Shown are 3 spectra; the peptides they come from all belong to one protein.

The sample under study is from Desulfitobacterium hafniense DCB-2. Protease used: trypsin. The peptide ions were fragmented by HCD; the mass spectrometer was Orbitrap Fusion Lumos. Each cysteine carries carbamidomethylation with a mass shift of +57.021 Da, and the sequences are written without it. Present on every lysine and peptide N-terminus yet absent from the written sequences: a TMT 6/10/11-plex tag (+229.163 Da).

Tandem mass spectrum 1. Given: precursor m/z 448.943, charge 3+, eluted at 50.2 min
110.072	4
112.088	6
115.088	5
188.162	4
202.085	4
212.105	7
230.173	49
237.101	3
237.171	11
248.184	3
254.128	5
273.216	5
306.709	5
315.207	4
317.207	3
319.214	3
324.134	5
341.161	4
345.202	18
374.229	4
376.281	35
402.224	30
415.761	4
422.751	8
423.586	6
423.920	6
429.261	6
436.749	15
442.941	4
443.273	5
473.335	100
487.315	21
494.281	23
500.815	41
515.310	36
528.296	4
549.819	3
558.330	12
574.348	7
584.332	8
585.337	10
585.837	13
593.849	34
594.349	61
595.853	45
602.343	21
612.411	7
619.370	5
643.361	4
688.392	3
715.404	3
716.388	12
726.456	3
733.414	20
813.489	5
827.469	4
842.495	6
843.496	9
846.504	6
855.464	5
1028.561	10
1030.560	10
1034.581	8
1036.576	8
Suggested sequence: DGLSNRPK [0.99]
What each peak is: y1 (376.28), y2 (473.34), y2^2 (237.17), y5^2 (415.76), y6^3 (315.21), y7^2 (500.82), b1 (345.20), b2 (402.22), b3 (515.31), b4 (602.34), b5 (716.39), b6^2 (436.75), y3-NH3 (612.41), y3-NH3^2 (306.71), y4-NH3 (726.46), y5-NH3 (813.49), b4-H2O (584.33), b6-NH3 (855.46), a1 (317.21), a2 (374.23), a3 (487.32), a4 (574.35), a5 (688.39), precursor-H2O^3 (442.94), precursor-NH3^3 (443.27), int(SN) (202.09), imm R-NH3 (112.09), whole tag (230.17)

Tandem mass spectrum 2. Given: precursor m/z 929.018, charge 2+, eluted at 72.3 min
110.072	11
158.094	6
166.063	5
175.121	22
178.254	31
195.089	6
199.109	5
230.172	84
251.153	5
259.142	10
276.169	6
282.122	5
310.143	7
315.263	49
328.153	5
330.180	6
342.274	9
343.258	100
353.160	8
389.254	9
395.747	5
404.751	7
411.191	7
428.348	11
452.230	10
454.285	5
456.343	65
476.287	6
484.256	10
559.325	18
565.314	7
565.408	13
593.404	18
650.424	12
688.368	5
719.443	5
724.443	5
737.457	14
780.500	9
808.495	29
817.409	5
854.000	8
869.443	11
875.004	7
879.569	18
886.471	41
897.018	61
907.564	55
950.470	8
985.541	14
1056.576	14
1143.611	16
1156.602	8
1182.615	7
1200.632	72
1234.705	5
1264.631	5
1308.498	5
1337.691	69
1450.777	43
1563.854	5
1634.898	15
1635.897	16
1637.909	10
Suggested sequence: IIHGSAVPTEM(+15.99)SLTR [0.99]
What each peak is: y1 (175.12), y2 (276.17), y3 (389.25), y4 (476.29), y8 (950.47), y12 (1264.63), b1 (343.26), b2 (456.34), b3 (593.40), b4 (650.42), b5 (737.46), b6 (808.50), b7 (907.56), b7^2 (454.29), b10 (1234.71), y1-NH3 (158.09), y2-NH3 (259.14), y5-CH4SO (559.33), y6-CH4SO (688.37), y8-CH4SO (886.47), y9-CH4SO (985.54), y10-CH4SO (1056.58), y11-CH4SO (1143.61), y12-CH4SO (1200.63), y13-CH4SO (1337.69), b5-H2O (719.44), b12-H2O (1450.78), b13-H2O (1563.85), a1 (315.26), a2 (428.35), a3 (565.41), a6 (780.50), a7 (879.57), precursor-CH4SO^2 (897.02), int(HG) (195.09), int(PT) (199.11), int(IH) (251.15), int(HGS) (282.12), int(PTE-H2O) (310.14), int(PTE) (328.15), int(HGSA) (353.16), imm H (110.07), whole tag (230.17)

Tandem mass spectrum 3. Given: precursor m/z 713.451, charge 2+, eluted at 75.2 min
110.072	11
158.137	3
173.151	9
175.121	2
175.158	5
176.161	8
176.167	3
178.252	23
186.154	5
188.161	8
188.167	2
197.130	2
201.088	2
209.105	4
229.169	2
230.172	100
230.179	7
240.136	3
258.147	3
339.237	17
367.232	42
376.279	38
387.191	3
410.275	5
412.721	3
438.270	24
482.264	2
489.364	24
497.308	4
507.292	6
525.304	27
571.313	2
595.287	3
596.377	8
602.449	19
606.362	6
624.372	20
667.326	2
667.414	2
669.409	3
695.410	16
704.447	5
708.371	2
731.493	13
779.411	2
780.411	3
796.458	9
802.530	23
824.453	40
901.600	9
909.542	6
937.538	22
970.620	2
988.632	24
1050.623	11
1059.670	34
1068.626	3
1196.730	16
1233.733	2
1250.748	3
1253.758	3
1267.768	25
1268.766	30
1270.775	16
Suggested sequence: HASVAEILK [0.99]
What each peak is: y1 (376.28), y2 (489.36), y3 (602.45), y4 (731.49), y5 (802.53), y6 (901.60), y7 (988.63), y8 (1059.67), b1 (367.23), b2 (438.27), b3 (525.30), b4 (624.37), b5 (695.41), b6 (824.45), b7 (937.54), b8 (1050.62), y7-H2O (970.62), b3-H2O (507.29), b4-H2O (606.36), a1 (339.24), a2 (410.28), a3 (497.31), a4 (596.38), a5 (667.41), a6 (796.46), a7 (909.54), precursor-H2O^2 (704.45), int(AE) (201.09), int(ASV-H2O) (240.14), int(ASV) (258.15), int(SVAE) (387.19), imm H (110.07), whole tag (230.17)

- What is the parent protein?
  Polynucleotide adenylyltransferase region (Dhaf_3428, B8FPL4).

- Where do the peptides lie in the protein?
  HASVAEILK (283-291), IIHGSAVPTEMSLTR (421-435), DGLSNRPK (859-866).

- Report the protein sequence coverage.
  They cover 32 of 873 residues (4%).